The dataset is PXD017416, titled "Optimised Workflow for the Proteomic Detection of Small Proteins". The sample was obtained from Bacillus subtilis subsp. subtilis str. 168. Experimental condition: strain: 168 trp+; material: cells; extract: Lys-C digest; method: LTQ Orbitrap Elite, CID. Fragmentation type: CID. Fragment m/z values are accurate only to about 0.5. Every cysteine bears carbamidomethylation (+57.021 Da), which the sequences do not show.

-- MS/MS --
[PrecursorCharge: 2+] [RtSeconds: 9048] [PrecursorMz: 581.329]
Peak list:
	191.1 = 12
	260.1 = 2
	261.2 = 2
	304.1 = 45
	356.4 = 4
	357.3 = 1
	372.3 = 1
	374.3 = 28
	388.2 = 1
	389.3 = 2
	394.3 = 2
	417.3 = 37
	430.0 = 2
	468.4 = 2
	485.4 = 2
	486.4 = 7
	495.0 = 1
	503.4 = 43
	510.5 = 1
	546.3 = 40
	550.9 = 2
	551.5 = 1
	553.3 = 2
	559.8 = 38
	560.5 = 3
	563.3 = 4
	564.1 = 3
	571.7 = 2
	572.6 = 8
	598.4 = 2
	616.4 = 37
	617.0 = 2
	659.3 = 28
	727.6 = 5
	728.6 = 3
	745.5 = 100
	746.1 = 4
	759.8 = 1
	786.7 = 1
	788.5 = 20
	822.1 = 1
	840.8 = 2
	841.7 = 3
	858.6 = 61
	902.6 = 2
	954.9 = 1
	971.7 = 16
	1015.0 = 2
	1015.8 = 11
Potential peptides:
- [+43.0058]-FLIELENLK	probable
Modified residues: carbamylation on the N-terminus | Chemical formula: C54H88N12O16 | Calculated monoisotopic mass: 1160.6441 Da | Backbone bonds with an ion: 7 of 8 | From protein: Global transcriptional regulator CodY (codY, P39779) | Observed mass: 1160.643 Da | Order not fixed by the main ion series: N7-L8
Peak annotations: 374.3 = y3, 503.4 = y4, 616.4 = y5, 745.5 = y6, 858.6 = y7, 971.7 = y8, 191.1 = b1, 304.1 = b2, 417.3 = b3, 546.3 = b4, 659.3 = b5, 788.5 = b6, 1015.8 = b8, 356.4 = y3-H2O, 485.4 = y4-H2O, 598.4 = y5-H2O, 389.3 = a3, 572.6 = precursor-H2O^2+